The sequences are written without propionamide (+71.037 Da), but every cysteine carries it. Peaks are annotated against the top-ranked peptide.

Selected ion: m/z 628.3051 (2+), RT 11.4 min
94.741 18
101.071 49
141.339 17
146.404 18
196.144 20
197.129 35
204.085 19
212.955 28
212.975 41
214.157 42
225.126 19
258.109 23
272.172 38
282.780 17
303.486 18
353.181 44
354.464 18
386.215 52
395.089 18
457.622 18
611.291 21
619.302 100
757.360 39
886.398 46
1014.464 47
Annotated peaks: 272.172 y2 +PR, 386.215 y3 +N, 757.360 y6 +QQD, 886.398 y7 +E, 1014.464 y8 +Q, 611.291 y5-H2O, 225.126 b2-NH3, 353.181 b3-NH3, 101.071 a1, 214.157 a2, 619.302 prec-H2O++, 258.109 int(QE)
Sequences that fit:
1. QLQEQQDNPR, 99%
PTMs: none
Formula: C50H82N18O20
Calculated monoisotopic mass: 1254.5953 Da
Precursor mass error: +0.3 ppm
Bonds covered: 5 of 9
Species: Bos taurus

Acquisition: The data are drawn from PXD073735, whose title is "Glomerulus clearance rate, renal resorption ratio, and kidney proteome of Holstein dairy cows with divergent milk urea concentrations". The sample originates from Bos taurus. Sample details: strain: German Holstein; material: kidney cortex and medulla; medium: total mixed ration, 15% crude protein. Digest: trypsin. The peptides were measured on Q Exactive HF.